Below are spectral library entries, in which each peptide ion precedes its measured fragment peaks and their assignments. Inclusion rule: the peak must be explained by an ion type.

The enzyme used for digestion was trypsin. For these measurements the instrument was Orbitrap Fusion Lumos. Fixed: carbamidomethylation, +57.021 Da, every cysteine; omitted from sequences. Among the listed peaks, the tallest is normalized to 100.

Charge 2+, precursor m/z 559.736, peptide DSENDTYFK
> 102.0548 32 = E immonium
> 120.0806 8 = F immonium
> 129.1021 25 = y1-H2O
> 130.0861 19 = y1-NH3
> 136.0755 11 = Y immonium
> 147.1126 42 = y1
> 175.0710 85 = a2
> 185.0554 26 = b2-H2O
> 189.0866 14 = int. SE-CO
> 199.0711 16 = int. SE-H2O
> 203.0661 34 = b2
> 217.0816 12 = int. SE
> 230.0766 13 = int. ND
> 276.1706 8 = y2-H2O
> 294.1807 71 = y2
> 313.1128 12 = int. SEN-H2O
> 314.0971 24 = b3-H2O
> 331.1223 7 = int. SEN
> 457.2405 34 = y3
> 673.3185 42 = y5
> 770.3342 18 = y6-NH3
> 787.3600 100 = y6
> 898.3873 28 = y7-H2O
> 916.4035 58 = y7
Est. probability: 99%

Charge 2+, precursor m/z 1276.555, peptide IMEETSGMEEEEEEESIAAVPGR
> 175.1187 15 = y1
> 217.1356 9 = a2
> 232.1416 2 = y2
> 241.0812 3 = int. EE-H2O
> 245.1312 7 = b2
> 259.0917 7 = int. EE
> 261.0894 6 = int. ME
> 312.1663 10 = y3-NH3
> 329.1922 100 = y3
> 374.1747 4 = b3
> 390.1322 5 = int. MEE
> 428.2597 18 = y4
> 499.2982 14 = y5
> 570.3351 24 = y6
> 683.4185 2 = y7
> 770.4473 9 = y8
> 899.4915 8 = y9
> 1028.5316 11 = y10
> 1157.5814 6 = y11
> 1286.6198 9 = y12
> 1415.6523 9 = y13
> 1544.7123 5 = y14
> 1656.7317 2 = y15-NH3
> 1673.7222 3 = y15
> 1861.7799 3 = y17
Est. probability: 99%

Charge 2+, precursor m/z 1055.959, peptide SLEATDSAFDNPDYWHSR
> 102.0544 4 = E immonium
> 173.0919 8 = int. AT
> 173.1281 79 = a2
> 175.1185 10 = y1
> 201.1228 57 = b2
> 243.1342 6 = int. LE
> 262.1498 22 = y2
> 270.1095 7 = int. ATD-H2O
> 288.1178 5 = int. ATD
> 312.1559 6 = b3-H2O
> 330.1650 36 = b3
> 375.1502 9 = int. ATDS
> 399.2084 35 = y3
> 401.2006 13 = b4
> 417.1618 7 = int. EATD
> 585.2874 34 = y4
> 748.3496 100 = y5
> 960.4304 93 = y7
> 1074.4712 97 = y8
> 1189.5029 44 = y9
> 1336.5680 62 = y10
> 1407.6145 34 = y11
> 1494.6379 36 = y12
Est. probability: 99%

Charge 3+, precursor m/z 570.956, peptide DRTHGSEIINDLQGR
> 110.0709 2 = H immonium
> 175.1184 3 = y1
> 230.0761 2 = int. ND
> 232.1404 4 = y2
> 255.6238 3 = b4 2+
> 343.1602 3 = int. IND
> 360.2003 6 = y3
> 473.2820 18 = y4
> 510.2435 4 = b4
> 539.2637 2 = a5
> 567.2617 8 = b5
> 588.3083 15 = y5
> 619.7894 2 = b11 2+
> 636.2822 6 = b6-H2O
> 654.2950 16 = b6
> 685.3254 7 = y6-NH3
> 702.3513 57 = y6
> 755.3413 16 = a7
> 765.3270 16 = b7-H2O
> 783.3362 100 = b7
> 798.4105 3 = y14 2+
> 815.4346 28 = y7
> 868.4244 27 = a8
> 878.4090 6 = b8-H2O
> 896.4194 38 = b8
> 928.5112 5 = y8
> 1009.5046 2 = b9
Est. probability: 99%